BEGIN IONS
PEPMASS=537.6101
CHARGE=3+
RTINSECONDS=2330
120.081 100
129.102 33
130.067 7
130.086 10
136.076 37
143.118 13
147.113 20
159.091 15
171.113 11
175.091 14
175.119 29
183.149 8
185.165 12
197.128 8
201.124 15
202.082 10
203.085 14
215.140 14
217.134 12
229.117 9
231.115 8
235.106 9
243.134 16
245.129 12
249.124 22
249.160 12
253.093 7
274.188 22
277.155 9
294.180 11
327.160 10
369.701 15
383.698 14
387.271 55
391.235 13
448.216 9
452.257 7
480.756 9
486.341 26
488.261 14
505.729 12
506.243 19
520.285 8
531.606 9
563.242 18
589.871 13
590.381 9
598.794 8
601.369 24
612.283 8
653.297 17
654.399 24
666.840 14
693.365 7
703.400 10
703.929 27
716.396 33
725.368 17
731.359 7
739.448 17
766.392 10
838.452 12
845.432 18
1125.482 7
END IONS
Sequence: (-17.03)-QFKHELEDDVIVR, probability 0.99
Chemical formula: C72H111N19O23
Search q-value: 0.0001
Source protein: PCI domain-containing protein (PSYICH_LOCUS15263, A0A9P0DBS7)
Protein's organism: Psylliodes chrysocephalus
Observed mass: 1609.808 Da
Stretches of unproven order: Q1-E5
Fragment annotation:
ion	m/z
F immonium	120.081
y1	175.119
int. EL-CO	215.140
a2	231.115
int. EL	243.134
y2	274.188
b5(2+)	327.160
b6(2+)	383.698
y3	387.271
b7(2+)	448.216
y4	486.341
b8(2+)	505.729
b4-H2O	506.243
precursor-H2O(3+)	531.606
b9(2+)	563.242
y5	601.369
b5	653.297
y6	716.396
b6	766.392
y7	845.432
b9	1125.482

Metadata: The biological source of the sample is Psylliodes chrysocephalus. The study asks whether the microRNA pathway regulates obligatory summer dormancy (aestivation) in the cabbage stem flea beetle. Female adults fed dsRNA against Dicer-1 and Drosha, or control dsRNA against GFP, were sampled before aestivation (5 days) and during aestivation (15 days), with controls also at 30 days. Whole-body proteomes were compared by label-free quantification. Sample details: material: whole body, adult females (pool of 4). The proteins underwent trypsin digestion. Fragment spectra were generated by HCD and measured on Q Exactive.